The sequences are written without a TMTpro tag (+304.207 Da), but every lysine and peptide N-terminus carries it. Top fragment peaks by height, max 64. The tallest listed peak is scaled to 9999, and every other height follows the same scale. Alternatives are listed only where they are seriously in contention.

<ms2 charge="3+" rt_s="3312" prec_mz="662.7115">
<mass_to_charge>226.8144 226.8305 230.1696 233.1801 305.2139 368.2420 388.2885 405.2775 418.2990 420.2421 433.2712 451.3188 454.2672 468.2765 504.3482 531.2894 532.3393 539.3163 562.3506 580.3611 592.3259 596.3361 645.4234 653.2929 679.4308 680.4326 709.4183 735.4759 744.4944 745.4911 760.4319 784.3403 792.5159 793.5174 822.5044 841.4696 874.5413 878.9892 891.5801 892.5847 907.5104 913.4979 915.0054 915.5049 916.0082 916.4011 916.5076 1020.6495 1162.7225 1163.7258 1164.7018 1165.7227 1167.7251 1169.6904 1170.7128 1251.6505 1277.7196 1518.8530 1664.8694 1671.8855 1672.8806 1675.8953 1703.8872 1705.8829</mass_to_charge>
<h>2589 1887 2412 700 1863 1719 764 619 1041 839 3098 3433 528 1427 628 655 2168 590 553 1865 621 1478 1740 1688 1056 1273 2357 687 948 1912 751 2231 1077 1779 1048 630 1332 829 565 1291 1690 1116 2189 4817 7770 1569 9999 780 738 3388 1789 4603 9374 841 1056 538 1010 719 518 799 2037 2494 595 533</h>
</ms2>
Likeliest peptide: YAGLIQEGDKQR (strong)
Mods: only the fixed ones; Formula: C75[13C]14H146N20[15N]4O26; Calculated mass: 1985.1191 Da; Bonds covered: 7 of 11; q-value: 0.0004; Observed mass: 1985.113 Da
Peak assignments:
mz,ion
305.2139,tag ion
368.2420,y3 2+
454.2672,y5 2+
468.2765,b1
539.3163,b2
596.3361,b3
709.4183,b4
735.4759,y3
822.5044,b5
1251.6505,b9
1277.7196,y8
1518.8530,y11

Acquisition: Proteins were proteolysed with trypsin. Instrument | Orbitrap Fusion Lumos.